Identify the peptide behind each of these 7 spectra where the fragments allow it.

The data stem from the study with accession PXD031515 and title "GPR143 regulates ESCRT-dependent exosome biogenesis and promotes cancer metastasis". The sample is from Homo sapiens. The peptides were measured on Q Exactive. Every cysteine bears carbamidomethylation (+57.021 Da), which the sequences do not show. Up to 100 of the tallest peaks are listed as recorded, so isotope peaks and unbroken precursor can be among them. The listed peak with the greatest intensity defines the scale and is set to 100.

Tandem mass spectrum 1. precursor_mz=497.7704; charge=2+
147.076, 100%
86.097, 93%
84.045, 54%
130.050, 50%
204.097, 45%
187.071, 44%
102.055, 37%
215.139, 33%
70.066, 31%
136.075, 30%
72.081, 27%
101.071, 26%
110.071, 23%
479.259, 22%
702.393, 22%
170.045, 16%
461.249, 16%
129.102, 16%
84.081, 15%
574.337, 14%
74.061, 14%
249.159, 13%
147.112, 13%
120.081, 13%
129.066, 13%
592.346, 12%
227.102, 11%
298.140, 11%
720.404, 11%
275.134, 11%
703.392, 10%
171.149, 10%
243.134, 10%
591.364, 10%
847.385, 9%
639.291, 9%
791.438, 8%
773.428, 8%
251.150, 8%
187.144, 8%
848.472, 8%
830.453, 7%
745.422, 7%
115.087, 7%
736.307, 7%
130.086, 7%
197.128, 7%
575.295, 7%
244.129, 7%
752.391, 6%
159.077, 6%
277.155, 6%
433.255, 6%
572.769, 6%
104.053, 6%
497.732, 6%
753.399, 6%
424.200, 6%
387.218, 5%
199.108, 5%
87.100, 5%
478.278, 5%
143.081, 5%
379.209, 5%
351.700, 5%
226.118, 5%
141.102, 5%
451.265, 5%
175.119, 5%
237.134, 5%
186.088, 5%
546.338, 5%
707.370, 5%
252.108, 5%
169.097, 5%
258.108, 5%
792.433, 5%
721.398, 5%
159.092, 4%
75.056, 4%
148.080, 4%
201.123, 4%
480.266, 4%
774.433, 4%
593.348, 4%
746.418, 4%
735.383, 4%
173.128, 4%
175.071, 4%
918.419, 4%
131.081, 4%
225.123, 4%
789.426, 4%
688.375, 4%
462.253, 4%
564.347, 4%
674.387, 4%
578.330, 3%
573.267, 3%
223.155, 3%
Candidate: no confident match

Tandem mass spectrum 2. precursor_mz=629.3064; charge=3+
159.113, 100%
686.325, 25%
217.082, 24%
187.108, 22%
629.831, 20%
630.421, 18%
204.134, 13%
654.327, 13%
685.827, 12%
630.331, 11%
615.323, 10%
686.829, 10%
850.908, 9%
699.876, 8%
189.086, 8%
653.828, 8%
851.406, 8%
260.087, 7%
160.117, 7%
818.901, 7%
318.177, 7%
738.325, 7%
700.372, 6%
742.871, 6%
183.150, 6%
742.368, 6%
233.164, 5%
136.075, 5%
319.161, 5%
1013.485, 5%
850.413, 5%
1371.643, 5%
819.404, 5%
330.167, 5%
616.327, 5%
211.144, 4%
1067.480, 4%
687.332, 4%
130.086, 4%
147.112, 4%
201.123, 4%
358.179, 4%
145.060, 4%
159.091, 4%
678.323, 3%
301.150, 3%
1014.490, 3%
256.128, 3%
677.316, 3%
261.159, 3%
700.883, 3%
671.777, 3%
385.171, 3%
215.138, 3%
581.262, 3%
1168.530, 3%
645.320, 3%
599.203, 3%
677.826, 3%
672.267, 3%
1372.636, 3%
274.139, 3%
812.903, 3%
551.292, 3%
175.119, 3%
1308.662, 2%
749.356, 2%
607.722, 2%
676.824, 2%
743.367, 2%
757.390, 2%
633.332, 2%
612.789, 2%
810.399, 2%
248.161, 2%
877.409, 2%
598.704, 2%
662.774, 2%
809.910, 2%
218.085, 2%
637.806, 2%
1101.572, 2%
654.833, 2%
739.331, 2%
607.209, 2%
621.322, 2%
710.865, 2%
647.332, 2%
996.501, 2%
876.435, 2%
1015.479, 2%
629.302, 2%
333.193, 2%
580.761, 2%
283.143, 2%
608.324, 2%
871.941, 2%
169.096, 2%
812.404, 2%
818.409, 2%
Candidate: no confident match

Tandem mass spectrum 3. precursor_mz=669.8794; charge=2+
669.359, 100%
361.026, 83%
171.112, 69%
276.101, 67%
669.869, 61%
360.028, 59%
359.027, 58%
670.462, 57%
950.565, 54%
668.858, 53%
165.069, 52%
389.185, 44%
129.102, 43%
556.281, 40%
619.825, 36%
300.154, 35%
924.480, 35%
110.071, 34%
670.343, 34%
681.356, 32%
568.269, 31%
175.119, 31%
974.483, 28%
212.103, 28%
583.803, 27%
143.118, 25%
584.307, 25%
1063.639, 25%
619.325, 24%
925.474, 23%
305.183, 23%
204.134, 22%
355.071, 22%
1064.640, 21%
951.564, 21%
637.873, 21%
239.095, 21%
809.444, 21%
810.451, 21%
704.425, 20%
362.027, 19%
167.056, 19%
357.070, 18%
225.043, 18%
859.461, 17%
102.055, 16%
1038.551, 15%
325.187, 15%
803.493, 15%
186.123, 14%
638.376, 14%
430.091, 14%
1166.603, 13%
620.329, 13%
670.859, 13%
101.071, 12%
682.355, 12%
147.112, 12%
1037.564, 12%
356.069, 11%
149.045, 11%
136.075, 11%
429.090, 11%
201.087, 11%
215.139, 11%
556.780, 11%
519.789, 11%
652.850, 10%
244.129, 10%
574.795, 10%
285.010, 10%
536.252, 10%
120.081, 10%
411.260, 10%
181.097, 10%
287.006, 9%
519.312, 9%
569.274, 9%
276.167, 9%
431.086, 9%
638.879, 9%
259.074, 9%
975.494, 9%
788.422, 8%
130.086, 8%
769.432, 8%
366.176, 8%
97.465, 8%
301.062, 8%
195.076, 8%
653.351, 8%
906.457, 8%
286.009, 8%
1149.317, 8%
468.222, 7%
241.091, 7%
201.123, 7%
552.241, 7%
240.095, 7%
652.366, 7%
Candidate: none found

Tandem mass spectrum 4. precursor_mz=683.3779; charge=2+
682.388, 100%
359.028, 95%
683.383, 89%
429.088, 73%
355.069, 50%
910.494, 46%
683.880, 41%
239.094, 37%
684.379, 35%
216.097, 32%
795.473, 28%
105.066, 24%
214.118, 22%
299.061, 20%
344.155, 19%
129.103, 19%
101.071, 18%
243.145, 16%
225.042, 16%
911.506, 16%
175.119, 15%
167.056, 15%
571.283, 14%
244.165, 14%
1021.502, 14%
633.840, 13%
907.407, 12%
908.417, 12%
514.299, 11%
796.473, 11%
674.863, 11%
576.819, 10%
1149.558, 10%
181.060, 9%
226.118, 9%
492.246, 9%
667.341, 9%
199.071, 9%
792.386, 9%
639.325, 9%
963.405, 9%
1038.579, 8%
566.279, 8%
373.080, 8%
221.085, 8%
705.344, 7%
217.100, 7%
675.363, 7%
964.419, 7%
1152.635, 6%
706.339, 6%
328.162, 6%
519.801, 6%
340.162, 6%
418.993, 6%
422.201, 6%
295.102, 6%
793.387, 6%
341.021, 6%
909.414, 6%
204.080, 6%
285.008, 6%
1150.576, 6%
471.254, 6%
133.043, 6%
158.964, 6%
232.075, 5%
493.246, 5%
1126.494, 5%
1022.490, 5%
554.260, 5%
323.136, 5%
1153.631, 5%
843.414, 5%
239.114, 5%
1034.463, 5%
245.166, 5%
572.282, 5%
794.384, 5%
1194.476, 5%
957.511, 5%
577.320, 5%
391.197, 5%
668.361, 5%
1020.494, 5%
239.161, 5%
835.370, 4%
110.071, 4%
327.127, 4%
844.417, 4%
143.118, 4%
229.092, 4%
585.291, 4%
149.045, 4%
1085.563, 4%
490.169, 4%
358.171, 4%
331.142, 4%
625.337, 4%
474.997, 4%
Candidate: none found

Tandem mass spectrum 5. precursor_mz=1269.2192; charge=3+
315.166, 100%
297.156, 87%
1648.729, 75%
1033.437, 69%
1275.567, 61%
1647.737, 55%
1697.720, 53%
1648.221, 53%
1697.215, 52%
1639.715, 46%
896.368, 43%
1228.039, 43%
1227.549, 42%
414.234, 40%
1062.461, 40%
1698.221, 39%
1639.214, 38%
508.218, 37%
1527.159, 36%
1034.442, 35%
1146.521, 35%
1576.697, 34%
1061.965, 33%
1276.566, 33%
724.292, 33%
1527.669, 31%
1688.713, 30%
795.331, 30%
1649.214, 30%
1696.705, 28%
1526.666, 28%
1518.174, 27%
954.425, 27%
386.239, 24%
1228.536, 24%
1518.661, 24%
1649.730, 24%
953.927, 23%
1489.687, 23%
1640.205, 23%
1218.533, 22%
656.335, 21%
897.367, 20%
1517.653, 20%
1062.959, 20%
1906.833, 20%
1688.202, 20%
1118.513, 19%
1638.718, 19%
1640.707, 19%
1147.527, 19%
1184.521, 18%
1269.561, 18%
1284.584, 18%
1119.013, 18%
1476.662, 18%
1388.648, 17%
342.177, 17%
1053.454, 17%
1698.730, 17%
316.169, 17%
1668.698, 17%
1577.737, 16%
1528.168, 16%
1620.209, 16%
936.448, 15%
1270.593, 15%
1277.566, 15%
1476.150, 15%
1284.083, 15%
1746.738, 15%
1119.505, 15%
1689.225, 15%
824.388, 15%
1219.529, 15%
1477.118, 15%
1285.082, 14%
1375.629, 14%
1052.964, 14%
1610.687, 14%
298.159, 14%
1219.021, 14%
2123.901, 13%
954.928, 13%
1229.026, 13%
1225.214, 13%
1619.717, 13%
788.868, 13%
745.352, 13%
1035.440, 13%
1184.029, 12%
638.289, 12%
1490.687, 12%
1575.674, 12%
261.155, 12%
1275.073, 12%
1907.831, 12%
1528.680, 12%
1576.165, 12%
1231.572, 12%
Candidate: VSQVGGQTS[Phospho]DEALSMLSEGSDASTIEIHTASESCNK, probability 60%; alternatively VSQVGGQTSDEALS[Phospho]MLSEGSDASTIEIHTASESCNK, probability 35%
What each peak is, assuming the first: 261.16 (y2) | 297.16 (b3-H2O) | 298.16 (b3-H2O iso1) | 315.17 (b3) | 316.17 (b3 iso1) | 342.18 (internal QVGG) | 386.24 (a4) | 414.23 (b4) | 508.22 (y4) | 638.29 (y11^2) | 656.34 (b7) | 724.29 (y6) | 745.35 (y13^2) | 788.87 (y14^2) | 795.33 (y7) | 824.39 (y15^2) | 896.37 (y8) | 897.37 (y8 iso1) | 953.93 (y18^2) | 954.43 (y18^2 iso1) | 954.93 (y18^2 iso2) | 1033.44 (y9) | 1034.44 (y9 iso1) | 1035.44 (y9 iso2) | 1052.96 (y20-H2O^2) | 1053.45 (y20-H2O^2 iso1) | 1061.97 (y20^2) | 1062.46 (y20^2 iso1) | 1062.96 (y20^2 iso2) | 1118.51 (y21^2) | 1119.01 (y21^2 iso1) | 1119.51 (y21^2 iso2) | 1146.52 (y10) | 1147.53 (y10 iso1) | 1184.03 (y22^2) | 1184.52 (y22^2 iso1) | 1218.53 (y23-H2O^2) | 1219.02 (y23-H2O^2 iso1) | 1219.53 (y23-H2O^2 iso2) | 1227.55 (y23^2) | 1228.04 (y23^2 iso1) | 1228.54 (y23^2 iso2) | 1229.03 (y23^2 iso3) | 1275.07 (y24-H2O^2) | 1275.57 (y11) | 1276.57 (y11 iso1) | 1277.57 (y11 iso2) | 1284.08 (y24^2) | 1284.58 (y24^2 iso1) | 1285.08 (y24^2 iso2) | 1388.65 (y12) | 1476.15 (y28-H3PO4^2) | 1476.66 (y28-H3PO4^2 iso1) | 1489.69 (y13) | 1490.69 (y13 iso1) | 1526.67 (y29-H3PO4^2) | 1527.16 (y29-H3PO4^2 iso1) | 1527.67 (y29-H3PO4^2 iso2) | 1528.17 (y29-H3PO4^2 iso3) | 1575.67 (y29^2) | 1576.17 (y29^2 iso1) | 1688.20 (y32-NH3^2) | 1688.71 (y32-NH3^2 iso1) | 1689.23 (y32-NH3^2 iso2) | 1696.71 (y32^2) | 1697.22 (y32^2 iso1) | 1697.72 (y32^2 iso2) | 1698.22 (y32^2 iso3) | 1906.83 (y18) | 1907.83 (y18 iso1)

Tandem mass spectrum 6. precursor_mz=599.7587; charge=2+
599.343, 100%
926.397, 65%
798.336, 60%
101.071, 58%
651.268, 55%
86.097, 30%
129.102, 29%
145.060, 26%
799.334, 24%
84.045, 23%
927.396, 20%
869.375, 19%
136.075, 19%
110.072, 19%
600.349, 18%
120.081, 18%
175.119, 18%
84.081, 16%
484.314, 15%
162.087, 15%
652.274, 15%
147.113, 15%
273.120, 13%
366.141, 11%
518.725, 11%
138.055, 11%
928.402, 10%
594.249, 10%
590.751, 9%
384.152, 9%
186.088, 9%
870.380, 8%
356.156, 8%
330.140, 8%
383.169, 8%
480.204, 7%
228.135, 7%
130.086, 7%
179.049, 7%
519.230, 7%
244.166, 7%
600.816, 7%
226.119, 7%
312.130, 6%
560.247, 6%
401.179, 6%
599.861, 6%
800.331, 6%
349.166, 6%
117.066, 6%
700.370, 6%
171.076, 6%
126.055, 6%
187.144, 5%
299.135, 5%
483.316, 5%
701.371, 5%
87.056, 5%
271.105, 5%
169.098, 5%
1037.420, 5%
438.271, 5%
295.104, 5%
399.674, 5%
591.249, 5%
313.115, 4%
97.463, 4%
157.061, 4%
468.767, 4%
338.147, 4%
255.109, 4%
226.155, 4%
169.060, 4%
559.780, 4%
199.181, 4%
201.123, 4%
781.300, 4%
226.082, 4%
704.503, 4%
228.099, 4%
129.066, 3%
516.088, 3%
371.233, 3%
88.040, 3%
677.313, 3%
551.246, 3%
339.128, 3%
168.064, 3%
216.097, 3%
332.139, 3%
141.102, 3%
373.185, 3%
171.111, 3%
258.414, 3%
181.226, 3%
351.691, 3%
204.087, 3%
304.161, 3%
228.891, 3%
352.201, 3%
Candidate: unidentified

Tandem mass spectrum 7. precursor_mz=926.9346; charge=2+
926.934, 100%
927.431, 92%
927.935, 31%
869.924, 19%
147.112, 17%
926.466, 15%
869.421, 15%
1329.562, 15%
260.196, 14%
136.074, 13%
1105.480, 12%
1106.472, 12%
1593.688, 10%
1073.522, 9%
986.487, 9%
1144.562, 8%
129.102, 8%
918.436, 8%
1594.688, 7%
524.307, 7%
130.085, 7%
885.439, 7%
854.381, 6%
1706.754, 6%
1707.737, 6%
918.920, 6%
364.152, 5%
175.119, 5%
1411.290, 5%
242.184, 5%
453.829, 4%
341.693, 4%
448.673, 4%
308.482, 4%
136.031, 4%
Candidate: no confident match